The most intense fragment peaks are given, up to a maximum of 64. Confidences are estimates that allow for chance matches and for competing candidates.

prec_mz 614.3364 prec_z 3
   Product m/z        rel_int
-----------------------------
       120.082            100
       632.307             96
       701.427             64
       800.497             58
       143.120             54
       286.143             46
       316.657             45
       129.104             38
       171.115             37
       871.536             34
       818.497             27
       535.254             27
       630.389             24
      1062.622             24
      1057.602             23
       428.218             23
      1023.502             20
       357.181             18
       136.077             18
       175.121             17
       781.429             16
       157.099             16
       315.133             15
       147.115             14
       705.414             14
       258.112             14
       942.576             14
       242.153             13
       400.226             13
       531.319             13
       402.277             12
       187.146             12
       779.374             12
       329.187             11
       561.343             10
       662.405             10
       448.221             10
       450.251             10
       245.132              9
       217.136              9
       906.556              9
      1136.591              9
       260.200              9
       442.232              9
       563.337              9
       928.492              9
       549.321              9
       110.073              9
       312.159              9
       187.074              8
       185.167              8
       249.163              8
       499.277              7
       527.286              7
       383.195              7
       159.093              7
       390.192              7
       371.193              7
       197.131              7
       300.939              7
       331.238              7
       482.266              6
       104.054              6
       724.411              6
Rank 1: GVVGGVHVLPFFPSTGDR (confidence 0.90)
Modified residues: none; Theoretical neutral mass: 1839.9632 Da; Mass error: +13.1 ppm; Matched intensity: 42%; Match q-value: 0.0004
Identified fragments:
120.082  imm(F)
632.307  y6
286.143  internal-PST
316.657  y6^2+
129.104  a2
818.497  b9
535.254  y5
1062.622  b11
1023.502  y9
175.121  y1
157.099  b2
705.414  b8
779.374  y7
448.221  y4
1136.591  y10
110.073  imm(H)
390.192  y7^2+

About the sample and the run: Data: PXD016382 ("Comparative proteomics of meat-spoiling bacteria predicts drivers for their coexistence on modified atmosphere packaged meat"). Conditions of this sample: material: bacterial cells; medium: meat simulation medium; time: exponential growth phase. Proteins were cut into peptides with trypsin. Instrument: Q Exactive HF-X (fragmentation by HCD).